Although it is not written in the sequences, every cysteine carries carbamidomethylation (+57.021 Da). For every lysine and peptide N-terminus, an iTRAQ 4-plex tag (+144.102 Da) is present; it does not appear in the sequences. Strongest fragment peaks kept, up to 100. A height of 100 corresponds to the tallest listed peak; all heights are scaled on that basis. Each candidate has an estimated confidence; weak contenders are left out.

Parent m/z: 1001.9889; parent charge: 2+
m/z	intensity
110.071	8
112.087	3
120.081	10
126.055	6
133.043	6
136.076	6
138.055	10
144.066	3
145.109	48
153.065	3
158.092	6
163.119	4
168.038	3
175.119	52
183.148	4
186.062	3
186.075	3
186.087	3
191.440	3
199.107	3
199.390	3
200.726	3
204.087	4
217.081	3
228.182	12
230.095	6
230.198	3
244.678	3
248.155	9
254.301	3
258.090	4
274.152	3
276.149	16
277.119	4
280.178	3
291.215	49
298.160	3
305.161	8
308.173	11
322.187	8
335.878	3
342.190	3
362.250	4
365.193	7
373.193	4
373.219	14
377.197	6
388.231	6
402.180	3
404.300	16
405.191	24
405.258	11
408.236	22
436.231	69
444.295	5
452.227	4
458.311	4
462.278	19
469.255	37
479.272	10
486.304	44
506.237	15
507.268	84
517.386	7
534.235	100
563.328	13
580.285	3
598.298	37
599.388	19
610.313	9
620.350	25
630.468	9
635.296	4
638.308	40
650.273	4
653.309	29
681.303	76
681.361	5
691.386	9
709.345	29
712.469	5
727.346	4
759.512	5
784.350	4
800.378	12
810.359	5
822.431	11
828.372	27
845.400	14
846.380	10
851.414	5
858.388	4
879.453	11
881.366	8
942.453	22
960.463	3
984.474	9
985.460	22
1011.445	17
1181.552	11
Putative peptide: YGAAMALGICCAGTGNK (near certain, 99%)
Modifications: only the fixed ones
Monoisotopic mass: 2001.9678 Da
Mass error: -2.3 ppm
Bond coverage: 16 of 16
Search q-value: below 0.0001
Species: Mus musculus
Neutral mass: 2001.963 Da
Stretches of unproven order: none
Labelled peaks: 507.268: b4; 436.231: b3; 291.215: y1; 145.109: cleaved tag; 638.308: b5; 709.345: b6; 620.350: y5; 408.236: a3; 462.278: y3; 1011.445: y8; 563.328: y4; 405.258: y2; 879.453: b8; 308.173: b1; 1181.552: y10; 822.431: b7; 479.272: a4; 691.386: y6; 610.313: a5; 365.193: b2; 133.043: imm(C(cam)); 388.231: y2-NH3; 136.076: imm(Y); 851.414: y7; 373.193: MALG internal; 280.178: a1

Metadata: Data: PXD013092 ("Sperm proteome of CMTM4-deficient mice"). In terms of species, the sample is from Mus musculus. The sample: material: sperm; itraq mix: Cmtm4 knockout and wild type. Proteins were cut into peptides with trypsin. The peptides were measured on Q Exactive.